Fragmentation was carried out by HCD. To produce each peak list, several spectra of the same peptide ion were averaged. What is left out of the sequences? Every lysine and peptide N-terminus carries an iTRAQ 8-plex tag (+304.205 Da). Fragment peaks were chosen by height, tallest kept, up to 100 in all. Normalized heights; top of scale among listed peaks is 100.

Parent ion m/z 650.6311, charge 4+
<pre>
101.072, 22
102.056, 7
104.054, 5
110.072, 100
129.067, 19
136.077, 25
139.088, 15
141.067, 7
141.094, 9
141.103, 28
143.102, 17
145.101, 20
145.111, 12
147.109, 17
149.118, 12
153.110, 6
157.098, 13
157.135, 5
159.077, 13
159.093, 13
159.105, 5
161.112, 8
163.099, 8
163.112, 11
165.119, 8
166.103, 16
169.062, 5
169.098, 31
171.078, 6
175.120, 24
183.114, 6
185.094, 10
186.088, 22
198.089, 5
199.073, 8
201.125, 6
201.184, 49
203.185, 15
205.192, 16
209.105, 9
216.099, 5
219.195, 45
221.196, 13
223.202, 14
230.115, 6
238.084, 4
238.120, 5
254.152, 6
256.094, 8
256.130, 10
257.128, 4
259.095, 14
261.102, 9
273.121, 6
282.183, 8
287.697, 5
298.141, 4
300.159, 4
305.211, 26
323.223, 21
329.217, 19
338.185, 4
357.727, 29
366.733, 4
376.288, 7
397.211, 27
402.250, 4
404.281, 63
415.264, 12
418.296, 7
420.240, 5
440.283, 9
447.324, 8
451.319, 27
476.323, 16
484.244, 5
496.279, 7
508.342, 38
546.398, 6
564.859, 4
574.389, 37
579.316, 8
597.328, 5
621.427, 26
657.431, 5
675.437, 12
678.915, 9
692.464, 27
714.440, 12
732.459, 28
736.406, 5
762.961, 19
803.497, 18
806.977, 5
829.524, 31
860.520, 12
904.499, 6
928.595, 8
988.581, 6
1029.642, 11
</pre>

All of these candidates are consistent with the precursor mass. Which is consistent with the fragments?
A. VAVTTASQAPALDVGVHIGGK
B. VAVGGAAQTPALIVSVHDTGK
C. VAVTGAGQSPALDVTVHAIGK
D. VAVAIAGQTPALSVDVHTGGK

Option: C; peptide: VAVTGAGQSPALDVTVHAIGK.

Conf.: 99%
Peaks accounted for:
101.07: imm(Q)
110.07: imm(H)
186.09: internal-GAG
230.12: internal-TGA
238.12: internal-SPA-H2O
256.13: internal-SPA
257.13: internal-AGQ
273.12: internal-GQS
282.18: internal-PAL
300.16: internal-ALD
305.21: tag ion
338.19: internal-TVH
376.29: a1
397.21: internal-PALD
404.28: b1
415.26: y5 2+
447.32: a2
451.32: y1
496.28: internal-PALDV
508.34: y2
546.40: a3
564.86: y8 2+
574.39: b3
597.33: internal-PALDVT
621.43: y3
657.43: b4-H2O
675.44: b4
678.92: y10 2+
692.46: y4
714.44: y11 2+
732.46: b5
762.96: y12 2+
803.50: b6
829.52: y5
860.52: b7
928.60: y6
988.58: b8
1029.64: y7